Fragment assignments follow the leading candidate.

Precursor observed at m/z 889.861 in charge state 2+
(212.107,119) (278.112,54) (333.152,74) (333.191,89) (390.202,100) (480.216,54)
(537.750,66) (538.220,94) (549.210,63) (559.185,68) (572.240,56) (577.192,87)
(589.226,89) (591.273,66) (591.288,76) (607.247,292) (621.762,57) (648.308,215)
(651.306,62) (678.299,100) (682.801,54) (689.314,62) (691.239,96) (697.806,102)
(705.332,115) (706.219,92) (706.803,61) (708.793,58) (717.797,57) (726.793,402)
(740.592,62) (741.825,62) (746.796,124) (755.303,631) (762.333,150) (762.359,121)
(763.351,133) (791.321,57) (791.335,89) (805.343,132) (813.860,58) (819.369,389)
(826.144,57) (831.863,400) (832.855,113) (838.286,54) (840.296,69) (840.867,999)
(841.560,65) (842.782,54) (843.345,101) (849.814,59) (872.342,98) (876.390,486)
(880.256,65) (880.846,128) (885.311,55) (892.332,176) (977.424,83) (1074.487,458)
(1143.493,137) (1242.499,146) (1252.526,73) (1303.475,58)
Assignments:
y3 333.191
y4 390.202
y7 591.288
y8 648.308
y9 705.332
y10 762.359
y11 819.369
y12 876.390
y13 977.424
y14 1074.487
y14++ 537.750
y17++ 726.793
y18++ 755.303
b6 538.220
y13-H2O++ 480.216
y15-H3PO4 1143.493
y17-H2O++ 717.797
y18-NH3++ 746.796
y19-H3PO4++ 741.825
b7-H3PO4 607.247
b9-H3PO4 805.343
b9-H2O 885.311
precursor-H3PO4++ 840.867
precursor-H2O++ 880.846
Top hit: [Gln->pyro-Glu]-QSAGPNS[Phospho]PTGGGGGGGSGGTR
P(correct): 99%
Mods: cyclisation to pyroglutamate on the N-terminus and phosphorylation on S7
Calculated monoisotopic mass: 1777.7017 Da
Cleavages seen: 13 of 20
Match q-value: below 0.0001
Species: Homo sapiens
Observed mass: 1777.707 Da
Residues whose order the peaks leave open: Q1-A3, P5-N6, G15-S17, G19-R21

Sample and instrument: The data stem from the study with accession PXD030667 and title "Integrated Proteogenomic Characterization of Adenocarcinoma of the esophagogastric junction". The sample originates from Homo sapiens. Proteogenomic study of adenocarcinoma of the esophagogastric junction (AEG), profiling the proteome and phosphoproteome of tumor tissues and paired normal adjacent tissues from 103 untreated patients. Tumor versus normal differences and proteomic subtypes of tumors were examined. Digest: trypsin. Note that the instrument was autoflex.